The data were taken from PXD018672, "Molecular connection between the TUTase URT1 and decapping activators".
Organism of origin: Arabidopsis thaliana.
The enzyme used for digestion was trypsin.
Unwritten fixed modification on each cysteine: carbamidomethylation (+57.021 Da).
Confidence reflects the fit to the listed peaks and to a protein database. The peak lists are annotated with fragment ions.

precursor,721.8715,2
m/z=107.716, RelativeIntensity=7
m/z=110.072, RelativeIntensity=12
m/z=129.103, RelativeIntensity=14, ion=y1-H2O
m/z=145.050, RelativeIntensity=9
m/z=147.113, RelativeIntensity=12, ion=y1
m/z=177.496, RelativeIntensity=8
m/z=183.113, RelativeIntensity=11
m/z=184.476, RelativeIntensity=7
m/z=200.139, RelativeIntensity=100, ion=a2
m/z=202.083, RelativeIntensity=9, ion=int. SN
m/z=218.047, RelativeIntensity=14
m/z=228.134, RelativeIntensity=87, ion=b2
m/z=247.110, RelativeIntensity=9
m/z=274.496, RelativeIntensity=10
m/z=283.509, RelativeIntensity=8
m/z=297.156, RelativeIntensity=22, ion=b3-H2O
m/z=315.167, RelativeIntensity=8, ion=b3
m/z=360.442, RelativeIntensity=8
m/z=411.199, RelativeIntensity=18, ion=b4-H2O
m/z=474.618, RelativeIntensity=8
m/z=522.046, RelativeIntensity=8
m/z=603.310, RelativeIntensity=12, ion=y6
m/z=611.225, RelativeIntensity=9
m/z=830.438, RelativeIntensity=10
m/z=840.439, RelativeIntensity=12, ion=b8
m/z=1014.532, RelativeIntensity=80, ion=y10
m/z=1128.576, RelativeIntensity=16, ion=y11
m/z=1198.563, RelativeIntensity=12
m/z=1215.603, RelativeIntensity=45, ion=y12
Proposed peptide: NLSNPSARPNTGSK, probability 0.90
Modified residues: none; Chemical formula: C58H99N21O22; Precursor mass error: +0.8 ppm; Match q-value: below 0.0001; Order not shown by the fragments: N1-L2, P5-R8, P9-S13